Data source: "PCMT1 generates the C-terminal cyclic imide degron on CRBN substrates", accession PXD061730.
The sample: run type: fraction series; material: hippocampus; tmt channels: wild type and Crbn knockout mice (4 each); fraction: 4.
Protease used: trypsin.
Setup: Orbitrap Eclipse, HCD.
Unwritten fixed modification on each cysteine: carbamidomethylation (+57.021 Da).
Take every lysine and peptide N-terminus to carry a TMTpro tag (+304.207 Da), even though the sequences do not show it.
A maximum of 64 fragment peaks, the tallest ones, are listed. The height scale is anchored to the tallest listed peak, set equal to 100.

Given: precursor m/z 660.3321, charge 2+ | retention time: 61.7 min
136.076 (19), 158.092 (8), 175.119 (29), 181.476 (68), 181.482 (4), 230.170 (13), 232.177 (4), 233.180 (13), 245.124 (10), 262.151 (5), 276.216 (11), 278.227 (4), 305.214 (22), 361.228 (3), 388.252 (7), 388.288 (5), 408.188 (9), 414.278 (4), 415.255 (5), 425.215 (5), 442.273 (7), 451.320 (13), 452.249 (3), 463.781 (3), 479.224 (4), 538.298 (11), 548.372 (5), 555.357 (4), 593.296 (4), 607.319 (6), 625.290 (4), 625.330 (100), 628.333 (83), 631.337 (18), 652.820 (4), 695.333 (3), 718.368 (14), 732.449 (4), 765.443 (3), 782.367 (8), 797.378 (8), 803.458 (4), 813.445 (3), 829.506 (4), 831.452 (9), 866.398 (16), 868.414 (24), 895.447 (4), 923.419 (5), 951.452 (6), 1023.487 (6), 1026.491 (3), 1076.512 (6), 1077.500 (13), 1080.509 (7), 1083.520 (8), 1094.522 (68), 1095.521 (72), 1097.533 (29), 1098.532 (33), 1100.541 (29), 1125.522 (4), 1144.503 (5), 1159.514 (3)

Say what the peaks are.
175.119 y1, 262.151 y2, 425.215 y3, 538.298 y4, 625.330 y5, 797.378 y7, 868.414 y8, 452.249 b1, 695.333 b4, 782.367 b5, 895.447 b6, 158.092 y1-NH3, 245.124 y2-NH3, 408.188 y3-NH3, 607.319 y5-H2O, 631.337 b4-CH4SO, 718.368 b5-CH4SO, 831.452 b6-CH4SO, 628.333 precursor-CH4SO^2, 136.076 imm(Y), 305.214 intact tag

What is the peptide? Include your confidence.
M[Oxidation]AGDSLYSR
Estimated probability: 0.99

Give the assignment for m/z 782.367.
The ion observed at m/z 782.367 is b5. It represents the first 5 residues (MAGDS), charge 1+.

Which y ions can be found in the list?
y1, y2, y3, y4, y5, y7 and y8.

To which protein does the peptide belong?
Actin-binding LIM protein 2 (Ablim2, Q8BL65, Mus musculus), residues 499 to 507.